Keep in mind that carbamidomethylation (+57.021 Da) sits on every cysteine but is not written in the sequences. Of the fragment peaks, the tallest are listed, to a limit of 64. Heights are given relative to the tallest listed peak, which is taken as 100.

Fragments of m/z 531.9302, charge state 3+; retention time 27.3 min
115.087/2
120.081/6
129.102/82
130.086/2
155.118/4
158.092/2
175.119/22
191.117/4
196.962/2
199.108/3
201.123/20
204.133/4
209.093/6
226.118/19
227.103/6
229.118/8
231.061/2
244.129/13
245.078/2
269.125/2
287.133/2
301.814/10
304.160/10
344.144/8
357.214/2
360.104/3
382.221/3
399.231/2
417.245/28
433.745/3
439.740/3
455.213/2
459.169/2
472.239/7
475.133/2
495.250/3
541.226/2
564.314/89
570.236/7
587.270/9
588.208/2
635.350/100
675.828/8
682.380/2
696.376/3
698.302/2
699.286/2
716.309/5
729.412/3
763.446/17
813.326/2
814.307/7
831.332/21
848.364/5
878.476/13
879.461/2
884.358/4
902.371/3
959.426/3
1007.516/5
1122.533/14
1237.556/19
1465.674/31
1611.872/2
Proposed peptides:
1. KDLDDEDKAFLER 99%
Calculated monoisotopic mass: 1592.7682 Da
Mass error: +0.3 ppm
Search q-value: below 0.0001
From protein: Translation machinery associated TMA7 (SMACR_08581, A0A8S8ZVX1)
Peak assignments: 175.119 y1, 304.160 y2, 417.245 y3, 564.314 y4, 635.350 y5, 763.446 y6, 382.221 y6^2, 878.476 y7, 439.740 y7^2, 1007.516 y8, 1122.533 y9, 1237.556 y10, 675.828 y11^2, 1465.674 y12, 244.129 b2, 357.214 b3, 472.239 b4, 587.270 b5, 716.309 b6, 831.332 b7, 959.426 b8, 158.092 y1-17, 287.133 y2-17, 399.231 y3-18, 495.250 y8-18^2, 226.118 b2-18, 227.103 b2-17, 455.213 b4-17, 570.236 b5-17, 698.302 b6-18, 699.286 b6-17, 813.326 b7-18, 814.307 b7-17, 201.123 internal-DL-28, 229.118 internal-DL, 231.061 internal-DD, 245.078 internal-DE, 344.144 internal-DLD, 360.104 internal-DDE, 459.169 internal-DLDD, 475.133 internal-DDED, 120.081 immonium F

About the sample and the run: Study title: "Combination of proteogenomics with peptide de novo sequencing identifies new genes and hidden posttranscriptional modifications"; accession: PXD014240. The sample material stems from Sordaria macrospora. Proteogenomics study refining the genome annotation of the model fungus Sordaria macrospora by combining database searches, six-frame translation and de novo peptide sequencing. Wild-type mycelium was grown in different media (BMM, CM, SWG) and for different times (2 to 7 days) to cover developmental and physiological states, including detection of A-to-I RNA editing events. Sample details: strain: R19027 (wild type); genotype: wild type; genome: PRJNA391581; material: mycelium; time: 7 days; medium: BMM liquid medium; method: trypsin digestion, pH 8. Enzyme: trypsin.